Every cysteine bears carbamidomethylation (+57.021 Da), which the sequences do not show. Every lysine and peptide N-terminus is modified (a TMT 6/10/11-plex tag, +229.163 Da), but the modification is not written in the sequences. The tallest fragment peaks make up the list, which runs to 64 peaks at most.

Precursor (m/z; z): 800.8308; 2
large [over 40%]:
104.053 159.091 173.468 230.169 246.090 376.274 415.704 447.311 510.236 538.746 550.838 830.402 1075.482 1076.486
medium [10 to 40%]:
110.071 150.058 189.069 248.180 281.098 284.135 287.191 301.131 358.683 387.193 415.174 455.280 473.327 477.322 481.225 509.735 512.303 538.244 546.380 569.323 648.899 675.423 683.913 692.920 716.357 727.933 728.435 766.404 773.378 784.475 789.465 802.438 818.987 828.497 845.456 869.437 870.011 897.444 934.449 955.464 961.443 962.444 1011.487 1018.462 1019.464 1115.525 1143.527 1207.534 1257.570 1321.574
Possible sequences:
  GPAGGM[Oxidation]GGMGGMGGMM [0.99]
Monoisotopic mass: 1599.6539 Da
Precursor error: -4.3 ppm
Share of listed intensity explained: 39%
Bonds covered: 12 of 15
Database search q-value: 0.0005
Species: Chaetomium thermophilum
Residues whose order the peaks leave open: P2-A3, M12-G14
Peak labels: imm(M) (104.053); y1 (150.058); whole tag (230.169); internal GGM (246.090); y2 (281.098); b1 (287.191); b3 (455.280); b4 (512.303); b5 (569.323); b6 (716.357); b8-CH4SO (766.404); b7 (773.378); b8 (830.402); b9-CH4SO (897.444); b9 (961.443); b9 isotope (962.444); b11-CH4SO (1011.487); b10 (1018.462); b11 (1075.482); b11 isotope (1076.486)

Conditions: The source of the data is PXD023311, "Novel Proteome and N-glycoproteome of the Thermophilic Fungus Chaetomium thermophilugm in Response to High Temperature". Species sampled: Thermochaetoides thermophila. Sample conditions: strain: CGMCC 3.17990; material: mycelium; medium: CCM medium; time: 3 days growth; temperature: 30, 50 and 55 °C mixed in one TMT set; fraction: 7. Proteolysis was carried out with trypsin. Acquisition: HCD on Q Exactive Plus.